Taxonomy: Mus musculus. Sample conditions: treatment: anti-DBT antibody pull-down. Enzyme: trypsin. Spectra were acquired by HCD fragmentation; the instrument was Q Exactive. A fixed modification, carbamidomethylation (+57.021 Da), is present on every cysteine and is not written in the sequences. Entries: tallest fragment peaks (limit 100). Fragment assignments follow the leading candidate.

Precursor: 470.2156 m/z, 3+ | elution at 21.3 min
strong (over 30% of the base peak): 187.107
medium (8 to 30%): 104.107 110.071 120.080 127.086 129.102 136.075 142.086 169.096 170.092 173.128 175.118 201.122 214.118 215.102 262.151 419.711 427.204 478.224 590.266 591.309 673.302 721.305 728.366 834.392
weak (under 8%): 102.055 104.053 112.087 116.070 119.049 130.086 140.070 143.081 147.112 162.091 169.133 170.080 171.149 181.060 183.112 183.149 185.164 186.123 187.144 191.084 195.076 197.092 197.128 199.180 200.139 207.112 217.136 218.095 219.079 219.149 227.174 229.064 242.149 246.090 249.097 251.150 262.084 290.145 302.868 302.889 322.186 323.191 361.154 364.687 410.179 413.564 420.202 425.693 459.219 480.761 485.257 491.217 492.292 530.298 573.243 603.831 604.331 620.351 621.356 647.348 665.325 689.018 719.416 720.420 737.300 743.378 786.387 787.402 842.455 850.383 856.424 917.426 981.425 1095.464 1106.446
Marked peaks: {"y1 +R": 175.12, "y2 +D": 290.15, "y3 +H": 427.20, "y4 +Y": 590.27, "y5 +M": 721.31, "y5^2": 361.15, "y6 +L": 834.39, "y7 +M[Oxidation]": 981.43, "y7^2": 491.22, "y8 +N": 1095.46, "b2 +DV": 215.10, "y3-NH3": 410.18, "y4-NH3": 573.24, "y7-CH4SO": 917.43, "y7-CH4SO^2": 459.22, "b2-H2O": 197.09, "a2": 187.11, "imm. M": 104.05, "imm. H": 110.07, "imm. R-NH3": 112.09, "imm. Y": 136.08}
Plausible peptides:
1. DVVNM[Oxidation]LMYHDR (65%)
2. DVVNMLM[Oxidation]YHDR (30%)
The fragments leave the site open.